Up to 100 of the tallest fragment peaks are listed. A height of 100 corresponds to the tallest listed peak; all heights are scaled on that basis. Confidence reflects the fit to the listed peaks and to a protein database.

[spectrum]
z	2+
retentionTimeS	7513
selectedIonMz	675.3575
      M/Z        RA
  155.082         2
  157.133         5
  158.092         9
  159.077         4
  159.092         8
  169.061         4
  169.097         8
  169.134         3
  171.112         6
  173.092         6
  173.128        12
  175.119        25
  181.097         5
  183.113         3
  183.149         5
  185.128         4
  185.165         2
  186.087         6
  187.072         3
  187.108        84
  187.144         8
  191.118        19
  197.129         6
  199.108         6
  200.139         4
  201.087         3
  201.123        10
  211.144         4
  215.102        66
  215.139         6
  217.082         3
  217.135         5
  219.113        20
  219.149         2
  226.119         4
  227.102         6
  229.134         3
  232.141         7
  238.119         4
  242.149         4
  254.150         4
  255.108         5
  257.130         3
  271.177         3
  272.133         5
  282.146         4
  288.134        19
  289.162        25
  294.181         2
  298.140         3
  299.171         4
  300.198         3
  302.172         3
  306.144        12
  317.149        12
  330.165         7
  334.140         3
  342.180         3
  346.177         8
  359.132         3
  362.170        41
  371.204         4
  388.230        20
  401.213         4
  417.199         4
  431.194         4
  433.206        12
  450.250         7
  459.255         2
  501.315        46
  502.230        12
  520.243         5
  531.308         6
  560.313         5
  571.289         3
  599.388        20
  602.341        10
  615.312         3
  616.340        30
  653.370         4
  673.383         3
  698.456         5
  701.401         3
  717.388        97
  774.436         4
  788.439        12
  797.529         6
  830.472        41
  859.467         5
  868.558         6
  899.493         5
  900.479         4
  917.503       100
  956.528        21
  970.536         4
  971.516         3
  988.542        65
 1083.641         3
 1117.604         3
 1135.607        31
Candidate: DVFASITDIVGGR (0.99)
Formula: C59H96N16O20; Error: +1.3 ppm; Share of listed intensity explained: 75%; Bonds covered: 11 of 12; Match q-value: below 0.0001; Residues whose order the peaks leave open: D1-V2
Peak annotations: y1-NH3 at 158.092, internal AS at 159.077, internal SI-CO at 173.128, y1 at 175.119, internal SI-H2O at 183.113, a2 at 187.108, internal IT-CO at 187.144, internal FA-CO at 191.118, internal IT-H2O at 197.129, internal SI at 201.123, b2 at 215.102, internal IT at 215.139, internal TD at 217.082, internal FA at 219.113, y2 at 232.141, y3-NH3 at 272.133, internal FAS-H2O at 288.134, y3 at 289.162, internal SIT at 302.172, internal FAS at 306.144, internal ITD at 330.165, b3 at 362.170, y4-NH3 at 371.204, y4 at 388.230, internal SITD at 417.199, b4 at 433.206, y9-H2O++ at 450.250, y9++ at 459.255, y5 at 501.315, b5-H2O at 502.230, b5 at 520.243, b6-H2O at 615.312, y6 at 616.340, y7 at 717.388, y8 at 830.472, y9-H2O at 899.493, y9-NH3 at 900.479, y9 at 917.503, y10-H2O at 970.536, y10-NH3 at 971.516, y10 at 988.542, y11-H2O at 1117.604, y11 at 1135.607
Likely also present: MKPPFPAGAGLYGC[Carbamidomethyl]PTTVNNVESIAVVPTILR (5+), giving y5 at 599.388, y6 at 698.456, y7 at 797.529, y8 at 868.558

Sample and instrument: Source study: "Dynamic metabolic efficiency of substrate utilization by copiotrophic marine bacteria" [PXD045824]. The study covers Alteromonas macleodii and Ruegeria pomeroyi DSS-3. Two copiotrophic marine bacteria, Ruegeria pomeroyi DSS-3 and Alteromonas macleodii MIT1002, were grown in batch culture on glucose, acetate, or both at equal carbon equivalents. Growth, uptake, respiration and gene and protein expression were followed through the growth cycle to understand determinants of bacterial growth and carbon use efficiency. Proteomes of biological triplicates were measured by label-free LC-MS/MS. The sample: strain: DSS-3; material: cells; medium: glucose + acetate. The protein sample was treated with trypsin for digestion. Spectra from Orbitrap Fusion.